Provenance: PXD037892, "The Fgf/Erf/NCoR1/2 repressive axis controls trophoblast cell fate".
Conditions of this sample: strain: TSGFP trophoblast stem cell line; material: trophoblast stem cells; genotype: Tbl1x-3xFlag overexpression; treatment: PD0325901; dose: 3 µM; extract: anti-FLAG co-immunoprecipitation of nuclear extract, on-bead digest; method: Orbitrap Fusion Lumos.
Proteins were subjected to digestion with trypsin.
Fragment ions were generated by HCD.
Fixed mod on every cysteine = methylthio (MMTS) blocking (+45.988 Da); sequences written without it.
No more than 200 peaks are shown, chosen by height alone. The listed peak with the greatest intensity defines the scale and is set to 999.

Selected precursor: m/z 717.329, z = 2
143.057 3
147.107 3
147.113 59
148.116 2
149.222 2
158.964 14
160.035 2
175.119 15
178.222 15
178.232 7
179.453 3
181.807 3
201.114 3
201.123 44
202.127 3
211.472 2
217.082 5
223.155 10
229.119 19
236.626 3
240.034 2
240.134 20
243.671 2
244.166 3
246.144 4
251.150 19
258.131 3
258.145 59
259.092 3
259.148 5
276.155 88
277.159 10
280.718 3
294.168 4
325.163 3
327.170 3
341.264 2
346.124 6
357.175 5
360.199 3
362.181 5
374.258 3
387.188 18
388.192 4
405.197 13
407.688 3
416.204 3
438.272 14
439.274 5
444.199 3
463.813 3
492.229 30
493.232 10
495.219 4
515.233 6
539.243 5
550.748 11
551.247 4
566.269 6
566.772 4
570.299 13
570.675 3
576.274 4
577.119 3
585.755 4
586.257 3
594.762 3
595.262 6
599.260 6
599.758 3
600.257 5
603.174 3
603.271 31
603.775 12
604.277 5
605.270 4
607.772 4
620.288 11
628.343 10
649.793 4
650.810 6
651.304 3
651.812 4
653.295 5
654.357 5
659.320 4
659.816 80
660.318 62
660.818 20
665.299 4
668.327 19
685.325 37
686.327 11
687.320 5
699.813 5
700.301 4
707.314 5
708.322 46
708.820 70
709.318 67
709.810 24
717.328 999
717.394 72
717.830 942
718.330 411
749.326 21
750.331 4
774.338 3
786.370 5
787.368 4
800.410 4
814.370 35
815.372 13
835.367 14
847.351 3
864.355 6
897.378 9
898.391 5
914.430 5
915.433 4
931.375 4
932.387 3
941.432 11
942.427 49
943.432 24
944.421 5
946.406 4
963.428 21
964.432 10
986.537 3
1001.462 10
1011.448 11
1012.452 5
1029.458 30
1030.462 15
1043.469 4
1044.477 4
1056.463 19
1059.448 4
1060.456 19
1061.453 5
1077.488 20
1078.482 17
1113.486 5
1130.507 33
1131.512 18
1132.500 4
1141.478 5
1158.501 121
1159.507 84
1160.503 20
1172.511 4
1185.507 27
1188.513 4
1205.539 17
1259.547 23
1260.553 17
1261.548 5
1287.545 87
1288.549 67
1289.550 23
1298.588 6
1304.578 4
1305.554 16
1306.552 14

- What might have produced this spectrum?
  DLQGRDEQSEEK, probability 99%

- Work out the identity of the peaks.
  - y1, 147.113
- y1 iso1, 148.116
- a2, 201.123
- a2 iso1, 202.127
- int. SE, 217.082
- b2, 229.119
- y2-H2O, 258.145
- int. EE, 259.092
- y2-H2O iso1, 259.148
- y2, 276.155
- y2 iso1, 277.159
- int. SEE, 346.124
- b3, 357.175
- y3-H2O, 387.188
- y3-H2O iso1, 388.192
- y3, 405.197
- b7 2+, 407.688
- y4, 492.229
- y4 iso1, 493.232
- b9 2+, 515.233
- y9 2+, 539.243
- b5, 570.299
- y10-NH3 2+, 594.762
- y10 2+, 603.271
- y10 2+ iso1, 603.775
- y10 2+ iso2, 604.277
- y5, 620.288
- y11-H2O 2+, 650.810
- y11 2+, 659.816
- y11 2+ iso1, 660.318
- y11 2+ iso2, 660.818
- b6, 685.325
- b6 iso1, 686.327
- parent-H2O 2+, 708.322
- parent-NH3 2+, 708.820
- parent-NH3 2+ iso1, 709.318
- parent 2+, 717.328
- parent 2+ iso1, 717.830
- parent 2+ iso2, 718.330
- y6, 749.326
- y6 iso1, 750.331
- a7, 786.370
- a7 iso1, 787.368
- b7, 814.370
- b7 iso1, 815.372
- y7, 864.355
- a8, 914.430
- a8 iso1, 915.433
- b8, 942.427
- b8 iso1, 943.432
- a9, 1001.462
- b9-H2O, 1011.448
- b9-H2O iso1, 1012.452
- b9, 1029.458
- b9 iso1, 1030.462
- y9-NH3, 1060.456
- y9-NH3 iso1, 1061.453
- y9, 1077.488
- a10, 1130.507
- a10 iso1, 1131.512
- b10-NH3, 1141.478
- b10, 1158.501
- b10 iso1, 1159.507
- b10 iso2, 1160.503
- y10-NH3, 1188.513
- y10, 1205.539
- a11, 1259.547
- a11 iso1, 1260.553
- a11 iso2, 1261.548
- b11, 1287.545
- b11 iso1, 1288.549
- b11 iso2, 1289.550

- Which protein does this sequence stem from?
  Myosin-9 (Myh9, Q8VDD5), residues 1572 to 1583.